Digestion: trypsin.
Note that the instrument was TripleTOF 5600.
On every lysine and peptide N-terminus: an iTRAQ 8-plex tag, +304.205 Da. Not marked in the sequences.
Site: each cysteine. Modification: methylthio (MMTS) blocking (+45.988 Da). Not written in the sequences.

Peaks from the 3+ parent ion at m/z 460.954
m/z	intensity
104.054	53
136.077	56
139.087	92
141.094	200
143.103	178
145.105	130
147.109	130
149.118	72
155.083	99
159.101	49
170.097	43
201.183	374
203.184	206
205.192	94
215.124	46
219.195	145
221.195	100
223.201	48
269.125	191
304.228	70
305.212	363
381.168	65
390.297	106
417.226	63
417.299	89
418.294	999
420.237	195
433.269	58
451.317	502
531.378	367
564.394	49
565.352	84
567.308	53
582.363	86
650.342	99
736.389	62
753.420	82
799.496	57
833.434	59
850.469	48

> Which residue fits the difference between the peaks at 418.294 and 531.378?
The distance between the peaks is 113.084, which fits the residue mass of leucine or isoleucine (L/I), 113.084.

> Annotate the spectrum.
104.054 -> immonium M, 155.083 -> int PG, 269.125 -> int PGN, 305.212 -> intact tag, 390.297 -> a1, 417.226 -> y5-NH3(2+), 418.294 -> b1, 451.317 -> y1, 531.378 -> b2, 582.363 -> y2, 736.389 -> y4-NH3, 753.420 -> y4, 799.496 -> b5, 850.469 -> y5

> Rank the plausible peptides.
ILPGNMK (prob. 95%)

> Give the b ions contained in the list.
b1, b2 and b5.

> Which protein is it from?
Alanine--tRNA ligase, cytoplasmic (AARS1, P49588), residues 166 to 172.